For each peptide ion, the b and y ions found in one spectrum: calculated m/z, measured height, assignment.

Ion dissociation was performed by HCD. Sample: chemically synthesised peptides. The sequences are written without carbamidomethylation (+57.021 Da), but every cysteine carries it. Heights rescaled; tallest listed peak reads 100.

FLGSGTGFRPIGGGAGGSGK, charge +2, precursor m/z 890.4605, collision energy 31
147.113 15 y1
204.134 32 y2
261.160 25 b2
291.166 27 y3
318.181 10 b3
348.188 19 y4
405.209 35 y5
462.235 2 b5
476.246 10 y6
533.268 9 y7
563.282 2 b6
580.812 2 y13^2
590.289 11 y8
609.323 4 y14^2
647.311 36 y9
659.847 6 y15^2
688.359 15 y16^2
731.873 24 y17^2
745.381 2 b17^2
760.395 100 y10
816.926 44 y19^2
857.448 37 y11
923.473 24 b9
1013.549 11 y12
1133.610 18 b11
1160.617 6 y13
1190.632 8 b12
1217.639 18 y14
1247.653 5 b13
1304.675 9 b14
1318.686 7 y15
1375.708 28 y16
1432.733 11 b16
1462.740 10 y17
1489.755 12 b17
1519.761 46 y18
1576.787 14 b18
1633.808 8 b19

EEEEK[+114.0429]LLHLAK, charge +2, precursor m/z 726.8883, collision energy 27
147.113 62 y1
218.150 51 y2
259.092 30 b2
331.234 63 y3
388.135 23 b3
468.293 100 y4
581.377 56 y5
597.846 36 y9^2
653.836 24 b10^2
662.367 41 y10^2
694.461 75 y6
872.400 19 b6
936.599 53 y7
985.484 34 b7
1065.641 19 y8
1122.543 21 b8
1194.684 36 y9
1235.627 33 b9
1306.664 45 b10

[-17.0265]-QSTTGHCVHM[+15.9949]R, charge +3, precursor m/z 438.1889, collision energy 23
199.071 6 b2
230.110 5 y3^2
300.119 6 b3
359.660 10 y5^2
401.167 12 b4
428.189 30 y6^2
456.700 100 y7^2
459.213 9 y3
496.206 5 b9^2
507.224 50 y8^2
557.748 22 y9^2
595.247 5 b6
718.312 9 y5

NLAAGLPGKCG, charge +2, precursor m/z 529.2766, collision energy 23
228.134 61 b2
236.070 10 y2
299.171 39 b3
370.208 19 b4
415.713 3 y9^2
427.230 11 b5
472.255 3 y10^2
518.239 100 y5
540.314 26 b6
631.323 12 y6
688.345 51 y7
759.382 61 y8
822.483 3 b9
830.419 76 y9

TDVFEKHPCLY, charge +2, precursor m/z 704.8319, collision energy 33
182.081 24 y1
217.082 100 b2
295.165 12 y2
316.150 55 b3
455.196 8 y3
463.219 6 b4
547.260 14 y8^2
552.249 73 y4
557.753 20 b9^2
592.261 8 b5
596.795 7 y9^2
689.308 21 y5
817.403 26 y6
857.415 5 b7
946.445 36 y7
1093.514 52 y8
1114.499 7 b9
1192.582 10 y9

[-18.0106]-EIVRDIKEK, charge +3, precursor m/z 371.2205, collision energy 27
147.113 9 y1
202.629 2 y3^2
225.123 2 b2
240.650 3 b4^2
259.171 94 y4^2
276.155 14 y2
298.164 1 b5^2
324.192 3 b3
394.735 27 y6^2
404.250 40 y3
444.269 17 y7^2
480.293 7 b4
483.274 8 b8^2
500.811 1 y8^2
517.334 2 y4
595.320 100 b5
632.361 2 y5
708.404 9 b6
836.499 2 b7

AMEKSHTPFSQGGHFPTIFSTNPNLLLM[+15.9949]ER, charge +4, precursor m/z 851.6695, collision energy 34
175.119 51 y1
203.085 13 b2
304.162 11 y2
332.127 9 b3
451.197 30 y3
460.222 9 b4
501.276 63 y8^2
547.254 17 b5
548.253 13 b15^3
564.281 77 y4
614.286 20 b17^3
677.365 86 y5
684.313 16 b6
748.341 29 b14^2
785.361 56 b7
790.449 60 y6
821.875 41 b15^2
904.492 40 y7
920.925 21 b17^2
977.467 43 b18^2
1001.545 100 y8
1029.482 10 b9
1051.002 13 b19^2
1094.518 9 b20^2
1202.063 9 b22^2
1301.594 10 b12
1358.616 13 b13
1495.675 11 b14

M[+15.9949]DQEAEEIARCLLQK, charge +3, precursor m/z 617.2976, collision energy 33
147.113 47 y1
263.070 37 b2
275.171 29 y2
388.255 13 y3
391.128 26 b3
409.239 3 y6^2
444.758 11 y7^2
501.300 15 y8^2
520.171 7 b4
565.821 30 y9^2
630.342 51 y10^2
661.370 5 y5
665.861 100 y11^2
730.382 92 y12^2
794.412 58 y13^2
817.471 6 y6
851.925 49 y14^2
888.508 12 y7
1001.592 7 y8
1130.635 5 y9
1259.678 4 y10
1330.715 3 y11

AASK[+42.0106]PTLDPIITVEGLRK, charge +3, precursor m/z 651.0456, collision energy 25
143.081 1 b2
400.219 3 b4
563.353 1 y10^2
602.362 1 y5
620.867 1 y11^2
677.409 2 y12^2
727.932 2 y13^2
776.459 100 y14^2
802.478 2 y7
861.512 2 y15^2
905.028 4 y16^2
915.562 2 y8
1125.699 3 y10